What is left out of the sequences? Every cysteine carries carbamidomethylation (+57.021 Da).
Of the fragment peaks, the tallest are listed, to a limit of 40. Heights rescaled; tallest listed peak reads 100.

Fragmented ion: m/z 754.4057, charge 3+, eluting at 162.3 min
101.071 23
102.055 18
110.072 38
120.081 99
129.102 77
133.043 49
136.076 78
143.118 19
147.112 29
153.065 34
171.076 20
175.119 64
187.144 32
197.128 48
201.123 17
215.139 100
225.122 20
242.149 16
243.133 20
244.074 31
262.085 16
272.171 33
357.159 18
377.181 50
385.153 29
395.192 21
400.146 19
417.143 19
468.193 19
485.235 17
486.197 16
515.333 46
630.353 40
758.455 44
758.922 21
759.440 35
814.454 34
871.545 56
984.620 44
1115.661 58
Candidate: EICTIQSSGGIMLLKDQVLR
Match probability: 90%
Alternatives: n/a
Modifications: only the fixed ones | Formula: C96H169N27O31S2 | Theoretical neutral mass: 2260.1919 Da | Precursor error: +1.5 ppm | Source protein: Exosome complex component RRP45 (EXOSC9, Q06265) | Protein positions: 230-249 | Residues the ladder does not order: E1-I2, C3-Q6, S7-I11, Q17-L19
Peaks accounted for:
immonium Q 101.071
a1 102.055
immonium C(cam) 133.043
y1 175.119
a2 215.139
b2-H2O 225.122
IQ internal 242.149
b2 243.133
CT-H2O internal 244.074
CT internal 262.085
b3-H2O 385.153
b4-H2O 486.197
y4 515.333
y5 630.353
y6 758.455
y14(2+) 758.922
y15-NH3(2+) 814.454
y7 871.545
y8 984.620
y9 1115.661

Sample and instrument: Sample species: Homo sapiens. Cells fractionated into secreted, cytoplasmic and nuclear fractions; nuclear proteins digested; data-dependent bottom-up LC-MS/MS on Q Exactive Orbitrap; MaxQuant label-free quantification. Experimental condition: material: primary fibroblasts; treatment: untreated control; extract: nuclear protein fraction; method: LC-MS/MS Q Exactive, data-dependent, label-free. The digestion used trypsin. Fragmentation was done with HCD.